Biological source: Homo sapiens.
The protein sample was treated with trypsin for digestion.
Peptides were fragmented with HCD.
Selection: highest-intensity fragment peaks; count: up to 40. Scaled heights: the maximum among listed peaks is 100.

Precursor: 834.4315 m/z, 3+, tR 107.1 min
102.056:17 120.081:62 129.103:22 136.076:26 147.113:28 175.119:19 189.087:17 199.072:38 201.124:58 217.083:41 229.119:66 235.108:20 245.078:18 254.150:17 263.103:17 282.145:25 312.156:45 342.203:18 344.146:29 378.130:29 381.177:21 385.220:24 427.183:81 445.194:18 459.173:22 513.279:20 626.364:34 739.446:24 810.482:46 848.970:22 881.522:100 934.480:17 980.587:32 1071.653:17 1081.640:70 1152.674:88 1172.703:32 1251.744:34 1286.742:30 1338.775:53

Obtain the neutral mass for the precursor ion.
Multiplying (m/z − 1.00728) by 3 gives a neutral mass of 2500.273 Da.

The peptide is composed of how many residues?
23 amino acid residues.

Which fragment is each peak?
y1 (147.113), y3 (385.220), y4 (513.279), y5 (626.364), y6 (739.446), y7 (810.482), y8 (881.522), y9 (980.587), y10 (1081.640), y11 (1152.674), y12 (1251.744), y13 (1338.775), b2 (217.083), b4 (445.194), y1-H2O (129.103), b2-H2O (199.072), b3-H2O (312.156), b4-H2O (427.183), a1 (102.056), a2 (189.087), int. SL (201.124), int. LD (229.119), int. DF-CO (235.108), int. ED (245.078), int. DF (263.103), int. DVE (344.146), int. DFD (378.130), int. DVED (459.173), Imm-F (120.081)

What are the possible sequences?
ESLDFDVEDISVATVAAILQHTK (99%)

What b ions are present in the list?
b2 and b4.